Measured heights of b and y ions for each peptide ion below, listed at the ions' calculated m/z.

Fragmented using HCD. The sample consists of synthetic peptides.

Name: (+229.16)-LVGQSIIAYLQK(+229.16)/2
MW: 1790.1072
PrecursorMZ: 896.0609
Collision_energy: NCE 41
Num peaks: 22
343.254 100 b1
376.276 48 y1
442.323 43 b2
499.344 21 b3
504.334 38 y2
617.418 30 y3
627.403 37 b4
714.435 64 b5
780.482 25 y4
827.519 49 b6
851.519 27 y5
940.603 34 b7
964.603 17 y6
1011.640 31 b8
1077.687 4 y7
1164.719 6 y8
1174.703 11 b9
1287.787 4 b10
1292.778 2 y9
1349.799 6 y10
1415.846 1 b11
1448.867 3 y11

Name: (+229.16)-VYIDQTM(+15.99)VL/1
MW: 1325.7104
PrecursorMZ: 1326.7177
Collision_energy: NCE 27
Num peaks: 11
329.239 19 b1
479.253 2 y4
492.302 26 b2
605.386 46 b3
720.413 100 b4
722.339 2 y6
848.472 42 b5
949.519 46 b6
998.486 7 y8
1096.555 35 b7
1195.623 58 b8

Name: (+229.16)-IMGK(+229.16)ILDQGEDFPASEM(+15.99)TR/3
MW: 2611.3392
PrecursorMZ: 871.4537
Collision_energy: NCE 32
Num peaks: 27
175.119 6 y1
276.167 3 y2
343.254 12 b1
404.187 3 y7++
423.202 3 y3
444.791 6 b4++
474.295 3 b2
501.333 13 b5++
531.316 3 b3
557.875 16 b6++
615.388 100 b7++
679.418 12 b8++
707.928 4 b9++
710.314 1 y6
772.450 10 b10++
807.367 9 y7
829.963 65 b11++
903.497 17 b12++
952.024 1 b13++
954.435 12 y8
987.542 5 b14++
1001.658 1 b5
1095.579 4 b16++
1135.553 4 y18++
1219.621 1 b18++
1255.526 1 y11
1383.584 4 y12

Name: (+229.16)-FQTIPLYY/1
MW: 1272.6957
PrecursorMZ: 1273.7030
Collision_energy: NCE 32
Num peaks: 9
345.145 5 y2
377.239 12 b1
505.297 25 b2
555.281 4 y4
606.345 100 b3
719.429 69 b4
816.482 4 b5
929.566 12 b6
1092.629 6 b7

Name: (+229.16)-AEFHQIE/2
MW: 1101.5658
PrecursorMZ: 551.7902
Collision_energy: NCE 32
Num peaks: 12
148.060 6 y1
261.145 4 y2
301.207 1 b1
357.692 30 b4++
389.203 2 y3
421.722 100 b5++
430.250 12 b2
478.264 11 b6++
526.262 1 y4
577.318 27 b3
714.377 37 b4
842.436 4 b5

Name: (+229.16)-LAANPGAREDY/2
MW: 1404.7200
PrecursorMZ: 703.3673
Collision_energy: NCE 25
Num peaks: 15
182.081 2 y1
343.254 13 b1
414.291 7 b2
485.328 5 b3
490.796 7 b8++
555.317 6 b9++
599.371 17 b4
612.830 100 b10++
710.310 1 y6
753.446 2 b6
807.363 6 y7
824.483 2 b7
921.406 3 y8
992.443 4 y9
1063.480 7 y10

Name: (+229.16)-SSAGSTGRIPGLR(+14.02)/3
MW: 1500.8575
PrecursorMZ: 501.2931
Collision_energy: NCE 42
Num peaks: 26
189.135 83 y1
228.650 13 y4++
285.192 8 y5++
302.219 3 y2
317.202 10 b1
359.240 11 y3
363.243 1 y6++
391.753 4 y7++
404.234 16 b2
442.277 2 y8++
456.293 100 y4
467.251 39 b8++
475.271 19 b3
485.793 2 y9++
514.304 4 y10++
523.793 6 b9++
532.293 35 b4
549.823 5 y11++
569.377 27 y5
572.320 3 b10++
593.339 11 y12++
600.830 42 b11++
619.325 25 b5
657.372 10 b12++
720.373 8 b6
777.394 9 b7